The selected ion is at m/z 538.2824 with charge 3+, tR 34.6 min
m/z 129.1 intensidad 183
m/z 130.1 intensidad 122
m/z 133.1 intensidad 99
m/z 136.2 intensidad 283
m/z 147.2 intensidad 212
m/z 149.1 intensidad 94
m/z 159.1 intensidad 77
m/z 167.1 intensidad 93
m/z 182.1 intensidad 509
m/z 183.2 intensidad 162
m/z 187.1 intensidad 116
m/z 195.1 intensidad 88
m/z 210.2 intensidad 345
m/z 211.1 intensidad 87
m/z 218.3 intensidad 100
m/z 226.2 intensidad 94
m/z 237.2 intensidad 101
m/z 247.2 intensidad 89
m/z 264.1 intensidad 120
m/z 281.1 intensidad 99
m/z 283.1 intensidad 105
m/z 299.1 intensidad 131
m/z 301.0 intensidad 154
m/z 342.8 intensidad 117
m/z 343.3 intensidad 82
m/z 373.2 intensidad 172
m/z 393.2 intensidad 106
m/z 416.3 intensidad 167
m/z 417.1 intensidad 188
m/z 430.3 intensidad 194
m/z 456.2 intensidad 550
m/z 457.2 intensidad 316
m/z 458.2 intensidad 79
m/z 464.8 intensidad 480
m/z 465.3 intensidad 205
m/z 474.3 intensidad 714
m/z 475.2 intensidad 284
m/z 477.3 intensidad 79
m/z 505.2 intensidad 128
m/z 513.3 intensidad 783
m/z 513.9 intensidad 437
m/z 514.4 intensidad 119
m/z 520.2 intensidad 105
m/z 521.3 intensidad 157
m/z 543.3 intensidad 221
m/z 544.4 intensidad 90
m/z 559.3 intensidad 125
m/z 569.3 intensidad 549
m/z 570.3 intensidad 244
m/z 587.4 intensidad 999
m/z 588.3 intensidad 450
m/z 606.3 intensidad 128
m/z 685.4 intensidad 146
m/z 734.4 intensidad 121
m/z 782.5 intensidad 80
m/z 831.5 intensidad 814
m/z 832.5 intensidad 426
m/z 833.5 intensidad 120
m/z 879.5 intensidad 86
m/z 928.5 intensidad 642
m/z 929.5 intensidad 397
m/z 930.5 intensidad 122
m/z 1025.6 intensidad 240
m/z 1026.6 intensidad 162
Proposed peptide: SLDSANDPKDPLVNK, probability 0.70
Measured neutral mass: 1611.825 Da
Annotated peaks:
147.2 → y(1)
237.2 → y(4)^2
685.4 → y(6)
1025.6 → y(9)
513.3 → y(9)^2
159.1 → b(3)^2
474.3 → b(5)
928.5 → b(9)
464.8 → b(9)^2
475.2 → b(5) 13C
929.5 → b(9) 13C
1026.6 → y(9) 13C

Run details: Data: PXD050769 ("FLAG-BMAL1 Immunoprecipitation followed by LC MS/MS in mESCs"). Sample source (organism): Mus musculus. Experimental condition: strain: JM8 embryonic stem cells; material: nuclear extract; treatment: anti-FLAG immunoprecipitation; extract: anti-FLAG pull-down, on-bead tryptic digest. Protein cleavage by trypsin. Measured on LTQ Orbitrap (HCD). Fragment masses are of low resolution, good to about 0.5 m/z.